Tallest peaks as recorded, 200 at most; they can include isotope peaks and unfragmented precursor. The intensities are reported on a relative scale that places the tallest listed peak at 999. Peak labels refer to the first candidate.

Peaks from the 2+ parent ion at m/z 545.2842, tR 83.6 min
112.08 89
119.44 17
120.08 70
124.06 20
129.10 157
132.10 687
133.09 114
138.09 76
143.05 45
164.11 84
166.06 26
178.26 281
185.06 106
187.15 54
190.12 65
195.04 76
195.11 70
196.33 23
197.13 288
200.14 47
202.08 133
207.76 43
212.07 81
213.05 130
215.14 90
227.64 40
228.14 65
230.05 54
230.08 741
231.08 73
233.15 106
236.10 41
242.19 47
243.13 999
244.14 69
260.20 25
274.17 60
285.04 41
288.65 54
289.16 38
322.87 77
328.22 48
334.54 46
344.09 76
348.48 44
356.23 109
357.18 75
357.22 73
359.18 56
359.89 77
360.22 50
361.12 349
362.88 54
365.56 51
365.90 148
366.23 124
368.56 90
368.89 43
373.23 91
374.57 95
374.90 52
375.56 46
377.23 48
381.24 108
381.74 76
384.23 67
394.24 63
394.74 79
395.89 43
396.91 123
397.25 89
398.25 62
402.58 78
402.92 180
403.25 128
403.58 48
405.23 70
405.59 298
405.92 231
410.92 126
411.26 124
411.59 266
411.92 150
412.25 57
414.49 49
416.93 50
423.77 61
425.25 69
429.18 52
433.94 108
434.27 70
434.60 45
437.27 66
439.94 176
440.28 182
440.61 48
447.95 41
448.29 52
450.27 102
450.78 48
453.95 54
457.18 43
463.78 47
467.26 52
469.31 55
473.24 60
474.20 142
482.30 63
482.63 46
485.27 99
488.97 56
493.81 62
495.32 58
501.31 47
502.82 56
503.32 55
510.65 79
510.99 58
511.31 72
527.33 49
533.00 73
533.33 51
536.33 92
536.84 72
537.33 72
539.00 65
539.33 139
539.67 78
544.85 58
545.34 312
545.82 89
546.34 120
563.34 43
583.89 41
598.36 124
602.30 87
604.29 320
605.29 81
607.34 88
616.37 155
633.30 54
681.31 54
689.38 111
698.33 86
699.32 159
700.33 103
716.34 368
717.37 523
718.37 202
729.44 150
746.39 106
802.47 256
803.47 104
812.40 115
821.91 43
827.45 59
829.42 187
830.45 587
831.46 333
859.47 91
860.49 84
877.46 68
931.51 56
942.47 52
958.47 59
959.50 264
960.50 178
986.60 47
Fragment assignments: 132.10 is y1 | 202.08 is a2 | 212.07 is b2-H2O | 213.05 is b2-NH3 | 230.08 is b2 | 231.08 is b2 isotope | 243.13 is y2-H2O | 244.14 is y2-H2O isotope | 344.09 is b3-NH3 | 356.23 is y6-H2O^2+ | 357.18 is internal-NIE | 361.12 is b3 | 373.23 is internal-MLK | 457.18 is b4-NH3 | 469.31 is internal-LKNI | 474.20 is b4 | 485.27 is internal-KNIE | 598.36 is y5-H2O | 602.30 is b5 | 616.37 is y5 | 698.33 is b6-H2O | 699.32 is b6-NH3 | 716.34 is b6 | 812.40 is b7-NH3 | 829.42 is b7 | 860.49 is y7 | 958.47 is b8
Sequence: DNMLKNIEL
Confidence in the match: 0.99
PTMs: none | Chemical formula: C46H80N12O16S | Theoretical neutral mass: 1088.5536 Da | Mass error: +0.2 ppm | Matched intensity: 29% | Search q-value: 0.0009 | Protein match: BTB/POZ domain-containing adapter for CUL3-mediated RhoA degradation protein 3 (KCTD10, Q9H3F6) | Location: 180-188 | Taxon: Homo sapiens | Residues whose order the peaks leave open: D1-N2

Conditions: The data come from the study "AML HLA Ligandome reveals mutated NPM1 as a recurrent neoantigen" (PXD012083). The sample was prepared from Homo sapiens. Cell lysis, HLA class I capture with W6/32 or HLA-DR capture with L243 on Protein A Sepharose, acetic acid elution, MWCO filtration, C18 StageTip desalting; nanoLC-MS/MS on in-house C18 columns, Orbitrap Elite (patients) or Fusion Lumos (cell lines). Experimental condition: clinical group: acute myeloid leukemia; extract: HLA-bound peptides (immunoprecipitation). No protease digestion was performed before the peptides were measured. Which fragmentation method? HCD.